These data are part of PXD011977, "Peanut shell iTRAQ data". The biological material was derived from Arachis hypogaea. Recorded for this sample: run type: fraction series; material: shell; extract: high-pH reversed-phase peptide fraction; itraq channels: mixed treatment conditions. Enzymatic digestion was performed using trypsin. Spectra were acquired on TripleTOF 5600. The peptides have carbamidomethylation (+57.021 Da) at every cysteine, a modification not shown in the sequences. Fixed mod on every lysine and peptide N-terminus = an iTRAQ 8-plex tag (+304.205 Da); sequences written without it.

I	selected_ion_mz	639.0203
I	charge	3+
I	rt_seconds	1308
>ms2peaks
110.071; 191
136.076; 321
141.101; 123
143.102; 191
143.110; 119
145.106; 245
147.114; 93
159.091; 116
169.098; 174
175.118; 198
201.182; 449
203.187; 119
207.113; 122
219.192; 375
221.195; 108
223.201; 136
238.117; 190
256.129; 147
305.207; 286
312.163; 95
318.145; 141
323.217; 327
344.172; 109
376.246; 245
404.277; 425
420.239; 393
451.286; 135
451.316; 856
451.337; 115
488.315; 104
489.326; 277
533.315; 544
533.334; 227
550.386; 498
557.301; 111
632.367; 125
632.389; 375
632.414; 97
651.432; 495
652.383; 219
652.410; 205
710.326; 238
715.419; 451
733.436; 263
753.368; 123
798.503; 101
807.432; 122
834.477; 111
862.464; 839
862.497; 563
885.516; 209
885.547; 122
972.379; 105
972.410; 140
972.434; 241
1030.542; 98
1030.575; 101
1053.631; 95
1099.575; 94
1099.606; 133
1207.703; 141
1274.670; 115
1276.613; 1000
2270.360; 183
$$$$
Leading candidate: VEVTEPASFTVK
ID confidence: confident
Other contenders: -
Modified residues: only the fixed ones
Calculated mass: 1914.0924 Da
Precursor error: -27.8 ppm
Explained intensity: 37%
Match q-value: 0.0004
Protein: Single-stranded DNA binding protein Ssb-like OB fold domain-containing protein (Ahy_A03g011090, A0A445DPJ7)
Organism: Arachis hypogaea
Fragment annotation: 451.316 (y1), 550.386 (y2), 651.432 (y3), 798.503 (y4), 885.547 (y5), 1053.631 (y7), 404.277 (b1), 533.315 (b2), 632.389 (b3), 733.436 (b4), 862.497 (b5), 1030.575 (b7), 715.419 (b4-H2O), 1099.606 (b8-H2O), 834.477 (a5), 238.117 (internal PAS-H2O), 256.129 (internal PAS), 305.207 (whole tag)